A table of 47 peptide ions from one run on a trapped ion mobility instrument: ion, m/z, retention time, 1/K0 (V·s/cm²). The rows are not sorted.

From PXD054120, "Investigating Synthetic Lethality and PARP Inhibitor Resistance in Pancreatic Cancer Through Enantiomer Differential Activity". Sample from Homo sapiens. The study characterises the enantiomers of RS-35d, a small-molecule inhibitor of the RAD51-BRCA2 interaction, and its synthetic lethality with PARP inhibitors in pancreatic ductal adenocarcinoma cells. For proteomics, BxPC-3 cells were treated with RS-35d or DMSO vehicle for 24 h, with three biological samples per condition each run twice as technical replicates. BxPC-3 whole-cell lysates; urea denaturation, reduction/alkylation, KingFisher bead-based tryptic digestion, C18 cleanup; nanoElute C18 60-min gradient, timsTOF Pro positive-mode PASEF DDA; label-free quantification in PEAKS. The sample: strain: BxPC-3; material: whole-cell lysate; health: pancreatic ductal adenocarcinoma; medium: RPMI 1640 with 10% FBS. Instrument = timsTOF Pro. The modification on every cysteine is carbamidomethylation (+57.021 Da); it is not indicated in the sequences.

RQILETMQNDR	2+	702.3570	19.9	0.973
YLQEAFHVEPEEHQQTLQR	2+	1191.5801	27.4	1.261
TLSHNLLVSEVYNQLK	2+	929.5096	40.3	1.145
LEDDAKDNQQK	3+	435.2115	9.9	0.752
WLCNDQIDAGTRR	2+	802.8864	24.2	1.058
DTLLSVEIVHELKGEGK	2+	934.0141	40.3	1.199
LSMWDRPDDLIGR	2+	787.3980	38.1	1.063
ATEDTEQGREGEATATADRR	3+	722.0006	13.5	0.962
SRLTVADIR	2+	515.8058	21.1	0.870
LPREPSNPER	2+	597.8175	14.9	0.880
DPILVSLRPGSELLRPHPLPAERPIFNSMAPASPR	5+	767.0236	43.7	1.029
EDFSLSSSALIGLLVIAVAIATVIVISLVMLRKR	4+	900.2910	59.0	1.114
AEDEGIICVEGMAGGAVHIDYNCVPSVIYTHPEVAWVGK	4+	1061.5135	57.9	1.202
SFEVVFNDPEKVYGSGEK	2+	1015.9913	36.9	1.203
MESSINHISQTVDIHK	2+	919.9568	24.6	1.104
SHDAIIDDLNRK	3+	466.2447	21.5	0.780
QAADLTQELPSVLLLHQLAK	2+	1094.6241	51.0	1.306
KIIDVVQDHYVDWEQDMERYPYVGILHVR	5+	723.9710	47.9	0.983
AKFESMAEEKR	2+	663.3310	13.7	0.944
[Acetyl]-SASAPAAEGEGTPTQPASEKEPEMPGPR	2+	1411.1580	28.3	1.319
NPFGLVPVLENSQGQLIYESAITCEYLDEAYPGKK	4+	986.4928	58.2	1.145
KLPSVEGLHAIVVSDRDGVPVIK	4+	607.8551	38.2	0.919
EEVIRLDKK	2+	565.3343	12.8	0.900
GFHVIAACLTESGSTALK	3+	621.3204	57.9	0.854
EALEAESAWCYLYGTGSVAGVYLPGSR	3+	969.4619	58.8	1.189
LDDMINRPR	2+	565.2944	19.3	0.902
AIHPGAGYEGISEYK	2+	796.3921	24.5	1.059
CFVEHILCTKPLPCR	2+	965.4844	32.5	1.179
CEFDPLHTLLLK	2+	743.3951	45.8	1.034
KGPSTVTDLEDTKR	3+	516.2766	16.8	0.793
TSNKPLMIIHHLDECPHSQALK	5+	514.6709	25.7	0.812
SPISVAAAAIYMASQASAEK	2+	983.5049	53.9	1.287
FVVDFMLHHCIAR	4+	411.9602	37.9	0.763
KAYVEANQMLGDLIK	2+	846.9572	38.9	1.103
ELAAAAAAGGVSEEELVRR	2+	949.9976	31.2	1.283
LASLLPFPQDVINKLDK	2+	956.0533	50.3	1.188
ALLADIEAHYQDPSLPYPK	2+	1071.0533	43.2	1.255
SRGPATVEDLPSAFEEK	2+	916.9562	32.5	1.106
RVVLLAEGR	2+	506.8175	20.4	0.856
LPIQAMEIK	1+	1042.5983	52.2	1.304
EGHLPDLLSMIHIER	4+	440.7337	46.7	0.812
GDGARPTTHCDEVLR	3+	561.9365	14.9	0.836
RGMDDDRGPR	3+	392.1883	10.5	0.747
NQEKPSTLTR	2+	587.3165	11.2	0.910
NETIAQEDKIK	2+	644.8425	16.3	0.973
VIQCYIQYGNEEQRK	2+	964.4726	24.7	1.186
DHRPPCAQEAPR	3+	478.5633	12.1	0.784